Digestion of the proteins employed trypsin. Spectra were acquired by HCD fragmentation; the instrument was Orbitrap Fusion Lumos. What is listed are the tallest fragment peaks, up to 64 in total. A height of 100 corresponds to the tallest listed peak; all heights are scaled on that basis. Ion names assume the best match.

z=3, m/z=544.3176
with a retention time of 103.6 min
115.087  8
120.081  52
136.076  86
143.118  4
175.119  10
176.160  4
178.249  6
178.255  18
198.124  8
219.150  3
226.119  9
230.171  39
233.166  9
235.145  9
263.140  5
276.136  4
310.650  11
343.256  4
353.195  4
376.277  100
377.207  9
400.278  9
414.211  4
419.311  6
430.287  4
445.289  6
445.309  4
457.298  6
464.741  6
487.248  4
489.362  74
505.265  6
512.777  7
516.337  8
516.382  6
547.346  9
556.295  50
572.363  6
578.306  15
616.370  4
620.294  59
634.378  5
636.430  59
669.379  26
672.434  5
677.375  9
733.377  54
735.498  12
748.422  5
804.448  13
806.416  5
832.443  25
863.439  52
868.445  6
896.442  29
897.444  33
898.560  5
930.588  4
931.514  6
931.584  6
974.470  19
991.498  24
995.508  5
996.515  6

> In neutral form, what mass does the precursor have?
In daltons, 1629.931, from (m/z − 1.00728) × 3.

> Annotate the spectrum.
{"y1": 376.277, "imm Y": 136.076, "y2": 489.362, "b3": 620.294, "y3": 636.430, "b4": 733.377, "imm F": 120.081, "b3-64": 556.295, "whole tag": 230.171, "b5 iso1": 897.444, "b5": 896.442, "b4-64": 669.379, "b5-64": 832.443, "y4": 735.498, "internal-YV-28": 235.145, "b1": 377.207, "b6-64": 931.514, "b2": 505.265, "b6 iso1": 996.515, "a5": 868.445, "y5": 898.560, "b6": 995.508, "internal-YV": 263.140}

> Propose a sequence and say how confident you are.
- [TMT6plex]-M[Oxidation]QDIYVFLK[TMT6plex]: confident

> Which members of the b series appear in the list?
b1, b2, b3, b4, b5 and b6.